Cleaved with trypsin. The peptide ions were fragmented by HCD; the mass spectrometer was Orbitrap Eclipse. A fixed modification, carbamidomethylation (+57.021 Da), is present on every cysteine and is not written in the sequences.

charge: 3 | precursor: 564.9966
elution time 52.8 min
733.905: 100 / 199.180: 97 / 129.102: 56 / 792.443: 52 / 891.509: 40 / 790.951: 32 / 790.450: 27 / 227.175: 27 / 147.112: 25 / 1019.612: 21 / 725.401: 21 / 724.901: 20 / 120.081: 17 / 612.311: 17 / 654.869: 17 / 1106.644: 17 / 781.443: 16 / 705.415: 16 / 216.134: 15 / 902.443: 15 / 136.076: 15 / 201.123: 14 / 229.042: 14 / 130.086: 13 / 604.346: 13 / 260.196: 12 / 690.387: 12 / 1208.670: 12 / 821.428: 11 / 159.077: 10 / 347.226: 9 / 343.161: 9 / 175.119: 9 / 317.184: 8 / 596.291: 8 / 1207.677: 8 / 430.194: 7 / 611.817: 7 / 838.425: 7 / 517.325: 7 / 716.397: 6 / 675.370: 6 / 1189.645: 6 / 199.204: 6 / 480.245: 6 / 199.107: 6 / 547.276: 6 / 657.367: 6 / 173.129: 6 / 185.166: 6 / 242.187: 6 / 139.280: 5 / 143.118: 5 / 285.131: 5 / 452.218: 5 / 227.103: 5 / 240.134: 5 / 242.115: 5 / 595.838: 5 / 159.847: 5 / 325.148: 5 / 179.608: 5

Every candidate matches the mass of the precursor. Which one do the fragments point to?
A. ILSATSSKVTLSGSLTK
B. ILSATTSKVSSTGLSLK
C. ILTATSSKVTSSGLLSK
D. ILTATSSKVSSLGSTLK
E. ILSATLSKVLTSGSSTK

Option B. How many b and y ions match? 10 for A, 16 for B, 10 for C, 10 for D and 8 for E.

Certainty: secure
Explained peaks: 129.102 is y1-H2O; 130.086 is y1-NH3; 147.112 is y1; 159.077 is internal SA; 173.129 is internal LS-CO; 199.180 is a2; 201.123 is internal LS; 216.134 is internal SK; 227.175 is b2; 242.187 is y2-H2O; 260.196 is y2; 317.184 is internal TSK; 347.226 is y3; 517.325 is y5; 595.838 is y12-NH3 2+; 604.346 is y12 2+; 654.869 is y13 2+; 690.387 is y14 2+; 705.415 is y7; 724.901 is y15-H2O 2+; 725.401 is y15-NH3 2+; 733.905 is y15 2+; 781.443 is y16-H2O 2+; 790.450 is y16 2+; 790.951 is y16 2+ M+1; 792.443 is y8; 891.509 is y9; 1019.612 is y10; 1106.644 is y11; 1207.677 is y12; 1208.670 is y12 M+1